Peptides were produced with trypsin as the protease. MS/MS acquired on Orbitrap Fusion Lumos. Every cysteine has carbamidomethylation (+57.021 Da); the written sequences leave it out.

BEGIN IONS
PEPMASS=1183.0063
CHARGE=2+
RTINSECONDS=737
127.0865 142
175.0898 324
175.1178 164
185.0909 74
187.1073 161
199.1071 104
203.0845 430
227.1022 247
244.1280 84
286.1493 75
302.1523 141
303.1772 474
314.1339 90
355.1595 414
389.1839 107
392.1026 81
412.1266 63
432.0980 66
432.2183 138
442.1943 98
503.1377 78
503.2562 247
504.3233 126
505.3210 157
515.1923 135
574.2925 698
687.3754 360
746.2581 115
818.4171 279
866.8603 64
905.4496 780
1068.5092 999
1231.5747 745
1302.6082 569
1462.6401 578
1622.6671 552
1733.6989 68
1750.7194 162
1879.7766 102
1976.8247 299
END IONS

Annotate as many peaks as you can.
175.0898 -> a2, 175.1178 -> y1, 185.0909 -> int SP, 187.1073 -> int VS, 199.1071 -> int PE-28, 203.0845 -> b2, 227.1022 -> int PE, 286.1493 -> y2-17, 302.1523 -> b3, 303.1772 -> y2, 314.1339 -> int SPE, 355.1595 -> int PEQ, 389.1839 -> b4, 392.1026 -> int CCA, 432.2183 -> y3, 442.1943 -> int SPEQ, 503.2562 -> y4, 515.1923 -> int PEQC, 574.2925 -> y5, 687.3754 -> y6, 746.2581 -> int PEQCCA, 818.4171 -> y7, 866.8603 -> y14-18^2, 905.4496 -> y8, 1068.5092 -> y9, 1231.5747 -> y10, 1302.6082 -> y11, 1462.6401 -> y12, 1622.6671 -> y13, 1733.6989 -> y14-17, 1750.7194 -> y14, 1879.7766 -> y15, 1976.8247 -> y16

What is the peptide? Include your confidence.
AMVSPEQCCAYYSMIAAEQR
Confidence: 0.99